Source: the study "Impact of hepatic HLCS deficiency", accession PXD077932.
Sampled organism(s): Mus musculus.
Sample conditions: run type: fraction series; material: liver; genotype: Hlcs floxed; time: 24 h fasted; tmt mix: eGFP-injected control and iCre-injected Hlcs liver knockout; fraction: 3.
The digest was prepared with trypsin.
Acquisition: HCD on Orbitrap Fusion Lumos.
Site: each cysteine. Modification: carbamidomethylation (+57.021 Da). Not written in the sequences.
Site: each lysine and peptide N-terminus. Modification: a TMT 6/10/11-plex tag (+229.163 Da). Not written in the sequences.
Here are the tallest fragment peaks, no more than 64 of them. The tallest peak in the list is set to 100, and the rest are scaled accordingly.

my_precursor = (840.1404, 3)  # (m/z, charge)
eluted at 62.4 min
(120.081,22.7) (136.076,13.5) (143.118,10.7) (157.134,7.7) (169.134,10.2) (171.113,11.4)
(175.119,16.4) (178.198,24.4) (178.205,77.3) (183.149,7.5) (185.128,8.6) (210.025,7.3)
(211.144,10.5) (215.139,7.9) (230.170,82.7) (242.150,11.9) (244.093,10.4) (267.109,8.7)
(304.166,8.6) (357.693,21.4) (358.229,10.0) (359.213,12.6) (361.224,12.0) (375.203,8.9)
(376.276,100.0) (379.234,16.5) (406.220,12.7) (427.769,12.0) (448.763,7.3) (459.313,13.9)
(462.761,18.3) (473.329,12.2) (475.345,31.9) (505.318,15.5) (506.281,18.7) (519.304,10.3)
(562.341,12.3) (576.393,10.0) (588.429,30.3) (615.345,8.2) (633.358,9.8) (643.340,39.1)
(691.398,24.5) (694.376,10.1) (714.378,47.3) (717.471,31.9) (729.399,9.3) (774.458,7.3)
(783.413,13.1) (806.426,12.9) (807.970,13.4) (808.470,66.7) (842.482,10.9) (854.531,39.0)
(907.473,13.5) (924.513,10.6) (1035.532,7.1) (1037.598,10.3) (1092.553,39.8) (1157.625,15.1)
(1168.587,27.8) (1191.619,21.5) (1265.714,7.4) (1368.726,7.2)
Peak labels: 376.276: y1 +K | 475.345: y2 +V | 588.429: y3 +L | 717.471: y4 +E | 854.531: y5 +H | 427.769: y5 2+ | 1368.726: y10 | 359.213: b1 +E | 506.281: b2 +F | 643.340: b3 +H | 714.378: b4 +A | 357.693: b4 2+ | 406.220: b5 2+ +P | 924.513: b6 +L | 462.761: b6 2+ | 1037.598: b7 +I | 519.304: b7 2+ | 1265.714: b9 +ID | 633.358: b9 2+ | 783.413: b12 2+ +ENG | 615.345: a3 | 183.149: int. PL-CO | 211.144: int. PL | 244.093: int. EN | 267.109: int. HE | 120.081: immonium F | 230.170: tag ion
Peptide call: EFHAPLIIDENGVHELVK
Confidence: 99%
Modified residues: only the fixed ones
Calculated monoisotopic mass: 2517.3997 Da
Precursor mass error: -0.1 ppm
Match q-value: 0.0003
Protein: UDP-N-acetylhexosamine pyrophosphorylase (Uap1, Q91YN5)
Location: 502-519
Taxon: Mus musculus
Order not fixed by the main ion series: E10-G12